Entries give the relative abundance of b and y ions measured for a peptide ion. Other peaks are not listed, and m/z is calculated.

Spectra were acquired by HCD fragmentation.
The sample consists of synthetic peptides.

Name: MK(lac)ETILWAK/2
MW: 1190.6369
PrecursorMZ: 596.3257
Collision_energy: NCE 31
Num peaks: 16
147.113 100 y1
218.150 34 y2
332.164 49 b2
366.226 2 y6^2+
394.715 3 b6^2+
404.229 46 y3
461.206 14 b3
517.313 25 y4
530.805 20 y8^2+
630.397 27 y5
675.338 4 b5
731.445 43 y6
788.422 11 b6
860.488 81 y7
1045.539 1 b8
1060.604 17 y8

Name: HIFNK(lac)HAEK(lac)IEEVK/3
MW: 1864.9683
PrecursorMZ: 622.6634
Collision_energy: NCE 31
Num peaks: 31
147.113 100 y1
246.181 62 y2
251.150 85 b2
356.692 3 b5^2+
375.224 21 y3
398.219 5 b3
425.222 45 b6^2+
460.741 14 b7^2+
504.266 19 y4
509.277 22 y8^2+
512.262 7 b4
525.262 19 b8^2+
577.806 4 y9^2+
617.350 16 y5
625.320 63 b9^2+
677.864 5 y10^2+
681.862 30 b10^2+
712.378 25 b5
734.886 19 y11^2+
746.383 23 b11^2+
808.420 62 y12^2+
810.904 24 b12^2+
817.467 15 y6
849.437 11 b6
864.962 33 y13^2+
920.474 1 b7
946.509 26 y7
1017.546 38 y8
1049.516 15 b8
1154.605 10 y9
1468.764 1 y11

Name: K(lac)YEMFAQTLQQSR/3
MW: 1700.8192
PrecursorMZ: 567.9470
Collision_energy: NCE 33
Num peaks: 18
175.119 22 y1
259.638 2 y4^2+
262.151 15 y2
316.180 2 y5^2+
364.187 22 b2
386.173 2 b5^2+
390.210 35 y3
421.691 5 b6^2+
493.229 49 b3
518.268 100 y4
536.244 2 b8^2+
624.270 31 b4
631.352 60 y5
732.400 79 y6
771.338 27 b5
842.375 10 b6
860.458 19 y7
931.496 3 y8

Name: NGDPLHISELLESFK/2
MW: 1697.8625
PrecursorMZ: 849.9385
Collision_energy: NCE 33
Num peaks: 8
147.113 100 y1
172.072 9 b2
287.099 15 b3
381.213 35 y3
510.256 39 y4
623.340 47 y5
1076.537 23 b10
1318.664 24 b12

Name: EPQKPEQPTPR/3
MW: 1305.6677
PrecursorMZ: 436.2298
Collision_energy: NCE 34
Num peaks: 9
175.119 39 y1
227.103 26 b2
235.640 32 y4^2+
272.172 43 y2
355.161 15 b3
373.219 11 y3
470.272 100 y4
598.331 11 y5
824.426 13 y7